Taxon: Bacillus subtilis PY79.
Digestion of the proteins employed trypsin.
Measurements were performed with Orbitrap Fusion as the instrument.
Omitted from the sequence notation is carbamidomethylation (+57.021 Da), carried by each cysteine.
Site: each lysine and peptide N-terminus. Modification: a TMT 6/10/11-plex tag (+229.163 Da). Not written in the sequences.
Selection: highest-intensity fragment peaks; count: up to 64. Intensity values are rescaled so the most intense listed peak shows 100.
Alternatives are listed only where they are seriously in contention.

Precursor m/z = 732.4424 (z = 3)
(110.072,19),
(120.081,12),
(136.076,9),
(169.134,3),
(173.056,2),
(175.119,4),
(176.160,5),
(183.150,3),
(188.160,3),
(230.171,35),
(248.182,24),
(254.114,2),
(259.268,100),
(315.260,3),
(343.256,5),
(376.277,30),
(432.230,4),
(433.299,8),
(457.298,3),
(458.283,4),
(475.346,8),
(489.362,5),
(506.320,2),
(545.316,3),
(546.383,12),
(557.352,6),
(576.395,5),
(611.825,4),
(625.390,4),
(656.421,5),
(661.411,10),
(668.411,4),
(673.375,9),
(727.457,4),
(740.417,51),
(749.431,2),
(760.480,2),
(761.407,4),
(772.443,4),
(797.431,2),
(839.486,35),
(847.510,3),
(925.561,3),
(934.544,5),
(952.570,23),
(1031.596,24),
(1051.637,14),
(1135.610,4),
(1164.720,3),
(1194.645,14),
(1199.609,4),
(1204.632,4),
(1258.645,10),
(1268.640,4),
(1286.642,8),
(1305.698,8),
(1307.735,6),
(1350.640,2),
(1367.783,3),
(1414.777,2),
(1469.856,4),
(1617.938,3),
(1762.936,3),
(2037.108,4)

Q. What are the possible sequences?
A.
#1 IGGPADVLVIPSSVDAVK (confidence 99%)

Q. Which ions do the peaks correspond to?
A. 230.171: tag ion, 315.260: a1, 343.256: b1, 376.277: y1, 457.298: b3, 475.346: y2, 546.383: y3, 625.390: b5, 661.411: y4, 740.417: b6, 760.480: y5, 839.486: b7, 847.510: y6, 934.544: y7, 952.570: b8, 1031.596: y8, 1051.637: b9, 1164.720: b10

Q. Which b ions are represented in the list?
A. b1, b3, b5, b6, b7, b8, b9 and b10.

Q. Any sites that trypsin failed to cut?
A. None.

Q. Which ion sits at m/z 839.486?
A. Identity of m/z 839.486: b7 - the first 7 residues (IGGPADV), charge 1+.